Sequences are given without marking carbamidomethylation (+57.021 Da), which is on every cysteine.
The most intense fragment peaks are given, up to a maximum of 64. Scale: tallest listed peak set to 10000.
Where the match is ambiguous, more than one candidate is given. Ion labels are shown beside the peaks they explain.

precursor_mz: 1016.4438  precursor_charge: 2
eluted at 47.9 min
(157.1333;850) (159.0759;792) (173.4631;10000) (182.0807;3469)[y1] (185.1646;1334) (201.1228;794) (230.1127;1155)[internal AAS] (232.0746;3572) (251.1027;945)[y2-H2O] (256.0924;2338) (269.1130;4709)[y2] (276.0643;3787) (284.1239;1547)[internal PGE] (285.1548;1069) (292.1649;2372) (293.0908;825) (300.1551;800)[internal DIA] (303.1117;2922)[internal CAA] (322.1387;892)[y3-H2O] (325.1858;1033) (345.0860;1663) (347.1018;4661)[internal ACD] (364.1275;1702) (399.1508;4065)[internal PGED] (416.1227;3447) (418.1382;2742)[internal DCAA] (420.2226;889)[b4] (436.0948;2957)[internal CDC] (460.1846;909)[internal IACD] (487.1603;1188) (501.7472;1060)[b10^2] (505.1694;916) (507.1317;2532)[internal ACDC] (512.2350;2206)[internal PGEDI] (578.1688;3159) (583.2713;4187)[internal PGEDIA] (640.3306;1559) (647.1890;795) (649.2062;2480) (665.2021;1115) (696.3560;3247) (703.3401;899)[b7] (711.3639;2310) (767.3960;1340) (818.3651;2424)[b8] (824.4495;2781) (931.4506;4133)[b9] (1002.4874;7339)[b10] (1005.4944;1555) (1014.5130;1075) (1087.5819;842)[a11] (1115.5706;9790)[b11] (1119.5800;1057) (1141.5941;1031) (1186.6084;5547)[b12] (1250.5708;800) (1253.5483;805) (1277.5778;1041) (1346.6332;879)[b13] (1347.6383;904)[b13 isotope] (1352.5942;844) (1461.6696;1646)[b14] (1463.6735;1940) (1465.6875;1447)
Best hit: AGYKPGEDIAIACDCAASY
Certainty: near certain
Modifications: only the fixed ones; Chemical formula: C86H130N22O31S2; Mass error: +0.8 ppm; Cleavages seen: 11 of 18; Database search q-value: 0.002; Measured neutral mass: 2030.873 Da; Cleavage: one end was not made by the enzyme

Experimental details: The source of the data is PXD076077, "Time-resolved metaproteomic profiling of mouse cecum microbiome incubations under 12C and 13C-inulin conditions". Cleavage enzyme: trypsin. These are HCD spectra acquired on Orbitrap Fusion.